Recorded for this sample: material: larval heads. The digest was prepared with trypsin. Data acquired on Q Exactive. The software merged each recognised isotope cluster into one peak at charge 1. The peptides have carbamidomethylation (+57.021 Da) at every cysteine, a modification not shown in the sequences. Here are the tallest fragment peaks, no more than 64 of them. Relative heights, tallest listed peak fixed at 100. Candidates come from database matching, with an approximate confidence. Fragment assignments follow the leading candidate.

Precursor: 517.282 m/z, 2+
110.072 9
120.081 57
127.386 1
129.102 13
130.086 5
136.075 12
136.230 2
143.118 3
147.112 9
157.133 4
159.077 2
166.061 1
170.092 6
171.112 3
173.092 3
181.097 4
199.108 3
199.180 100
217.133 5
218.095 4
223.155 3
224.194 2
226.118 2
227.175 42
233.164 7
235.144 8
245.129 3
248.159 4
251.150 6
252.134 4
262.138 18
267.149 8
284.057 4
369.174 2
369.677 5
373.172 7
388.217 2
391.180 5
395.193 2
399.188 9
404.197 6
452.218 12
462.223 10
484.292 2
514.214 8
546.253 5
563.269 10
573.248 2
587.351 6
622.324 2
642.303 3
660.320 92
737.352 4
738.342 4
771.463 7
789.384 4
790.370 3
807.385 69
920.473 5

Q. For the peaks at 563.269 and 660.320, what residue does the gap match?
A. A residue mass of 97.053, that of proline (P), matches the observed gap of 97.051.

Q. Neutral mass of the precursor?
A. 1032.549 Da = 2 × (m/z − 1.00728).

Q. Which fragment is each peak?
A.
ion	m/z
imm F	120.08
y1-H2O	129.10
y1-NH3	130.09
y1	147.11
PT-CO internal	171.11
TA internal	173.09
PT-H2O internal	181.10
PT internal	199.11
a2	199.18
FP-CO internal	217.13
b2	227.18
FP internal	245.13
y2	262.14
y3-H2O	373.17
y3	391.18
y7-H2O 2+	395.19
PTAE internal	399.19
y7 2+	404.20
y4	462.22
PTAED internal	514.21
y5	563.27
y6-H2O	642.30
y6	660.32
y7-H2O	789.38
y7-NH3	790.37
y7	807.39
y8	920.47

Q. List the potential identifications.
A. IIFPTAEDK
Confidence: near certain
Could also be: none